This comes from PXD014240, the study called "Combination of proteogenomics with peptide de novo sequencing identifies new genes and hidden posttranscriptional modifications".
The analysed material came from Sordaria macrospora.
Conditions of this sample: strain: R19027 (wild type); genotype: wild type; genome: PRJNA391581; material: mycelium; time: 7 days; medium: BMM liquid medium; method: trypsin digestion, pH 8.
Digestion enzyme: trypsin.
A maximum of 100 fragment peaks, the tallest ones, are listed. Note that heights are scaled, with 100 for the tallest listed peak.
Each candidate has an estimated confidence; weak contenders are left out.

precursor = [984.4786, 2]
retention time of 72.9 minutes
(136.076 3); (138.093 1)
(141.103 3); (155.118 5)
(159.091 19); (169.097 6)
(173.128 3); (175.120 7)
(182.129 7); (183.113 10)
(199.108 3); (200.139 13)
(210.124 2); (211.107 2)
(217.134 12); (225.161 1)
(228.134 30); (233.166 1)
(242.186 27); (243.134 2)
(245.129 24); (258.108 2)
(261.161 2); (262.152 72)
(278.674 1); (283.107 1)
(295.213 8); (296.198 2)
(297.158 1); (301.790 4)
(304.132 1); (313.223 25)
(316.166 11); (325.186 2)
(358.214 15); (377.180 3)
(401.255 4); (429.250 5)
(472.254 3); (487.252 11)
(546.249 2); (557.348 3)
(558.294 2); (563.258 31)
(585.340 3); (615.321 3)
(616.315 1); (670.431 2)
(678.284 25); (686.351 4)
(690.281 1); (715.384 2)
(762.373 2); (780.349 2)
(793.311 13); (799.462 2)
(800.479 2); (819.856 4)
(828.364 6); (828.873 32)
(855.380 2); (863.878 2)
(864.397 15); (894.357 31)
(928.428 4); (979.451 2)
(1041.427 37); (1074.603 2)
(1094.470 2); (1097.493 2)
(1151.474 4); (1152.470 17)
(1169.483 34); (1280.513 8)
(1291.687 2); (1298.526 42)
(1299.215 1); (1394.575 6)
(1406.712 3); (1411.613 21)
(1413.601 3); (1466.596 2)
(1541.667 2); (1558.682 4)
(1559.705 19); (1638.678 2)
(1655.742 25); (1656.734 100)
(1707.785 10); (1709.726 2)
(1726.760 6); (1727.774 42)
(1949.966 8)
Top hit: LKAPFLEQFTDDWDSR (high)
Modifications: none; Molecular formula: C90H130N22O28; Theoretical neutral mass: 1966.9425 Da; Precursor error: +0.1 ppm; Share of listed intensity explained: 61%; Bond coverage: 14 of 15
Interpreted peaks:
ion	m/z
internal-AP-28	141.103
immonium W	159.091
internal-AP	169.097
y1	175.120
internal-KA	200.139
b2-17	225.161
internal-FL-28	233.166
b2	242.186
internal-LE	243.134
y2-17	245.129
internal-EQ	258.108
internal-FL	261.161
y2	262.152
b3-18	295.213
b3-17	296.198
b3	313.223
internal-APF	316.166
internal-PFL	358.214
y3	377.180
internal-APFL	429.250
internal-PFLE	487.252
b5	557.348
y4	563.258
b6	670.431
y5	678.284
y6	793.311
b7	799.462
y13-17^2	819.856
y13^2	828.364
y14-17^2	855.380
y14^2	863.878
y7	894.357
y8	1041.427
b9	1074.603
y9-18	1151.474
y9-17	1152.470
y9	1169.483
y10-18	1280.513
y10	1298.526
y11-17	1394.575
y11	1411.613
y12-17	1541.667
y12	1558.682
y13	1655.742
y14-17	1709.726
y14	1726.760